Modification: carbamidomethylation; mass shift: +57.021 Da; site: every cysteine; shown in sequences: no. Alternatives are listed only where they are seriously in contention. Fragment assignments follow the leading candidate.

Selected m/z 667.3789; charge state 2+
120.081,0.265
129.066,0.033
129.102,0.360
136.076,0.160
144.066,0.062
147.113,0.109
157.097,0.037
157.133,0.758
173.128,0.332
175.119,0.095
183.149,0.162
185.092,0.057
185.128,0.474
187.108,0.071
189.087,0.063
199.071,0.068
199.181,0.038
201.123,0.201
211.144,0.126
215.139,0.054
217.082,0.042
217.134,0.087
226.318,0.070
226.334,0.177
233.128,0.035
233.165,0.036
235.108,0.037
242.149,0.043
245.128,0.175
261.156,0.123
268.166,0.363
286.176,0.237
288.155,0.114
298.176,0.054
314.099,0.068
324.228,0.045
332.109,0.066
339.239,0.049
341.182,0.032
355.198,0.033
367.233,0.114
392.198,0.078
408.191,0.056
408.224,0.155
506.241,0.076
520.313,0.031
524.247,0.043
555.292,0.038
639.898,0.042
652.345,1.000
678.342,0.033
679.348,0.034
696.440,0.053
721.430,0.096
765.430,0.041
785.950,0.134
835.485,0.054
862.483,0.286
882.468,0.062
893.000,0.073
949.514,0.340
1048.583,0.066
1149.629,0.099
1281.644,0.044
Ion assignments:
147.113 y1+ +K
261.156 y2+ +N
408.224 y3+ +F
555.292 y4+ +F
652.345 y5+ +P
765.430 y6+ +I
862.483 y7+ +P
949.514 y8+ +S
1048.583 y9+ +V
1149.629 y10+ +T
185.128 b2+ +AI
286.176 b3+ +T
129.102 y1-H2O+
268.166 b3-H2O+
367.233 b4-H2O+
157.133 a2+
157.097 internal SP-CO
173.128 internal TV-CO
183.149 internal PI-CO
185.092 internal SP
187.108 internal VS
201.123 internal TV
211.144 internal PI
215.139 internal IT
217.134 internal PF-CO
245.128 internal PF
288.155 internal TVS
298.176 internal SPI
392.198 internal PFF
506.241 internal PFFN
120.081 imm(F)
Candidate: AITVSPIPFFNK
Assignment confidence: 99%
Not ruled out: nothing close
Modified residues: none | Elemental formula: C65H100N14O16 | Matched intensity: 76% | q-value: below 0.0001 | Source protein: Auxilin (Dnajc6, A0A8I6AMT9) | Protein positions: 290-301 | Measured neutral mass: 1332.743 Da | Order taken from the database: A1-I2

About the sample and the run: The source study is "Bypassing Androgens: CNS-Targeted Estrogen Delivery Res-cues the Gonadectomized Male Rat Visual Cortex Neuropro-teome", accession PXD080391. Species of origin: Rattus norvegicus. The study asks how androgen deprivation by orchiectomy changes the visual cortex proteome of male Brown Norway rats. It also tests whether brain-targeted estradiol delivery from DHED prodrug eye drops reverses these changes. The discovery comparison is intact (naive) versus orchiectomized rats, n=5 each; a second set compares orchiectomized rats given DHED or vehicle eye drops for 21 days. Conditions of this sample: strain: Brown Norway; material: visual cortex; treatment: orchiectomy. Proteins were subjected to digestion with trypsin. Recorded on Orbitrap Exploris 480.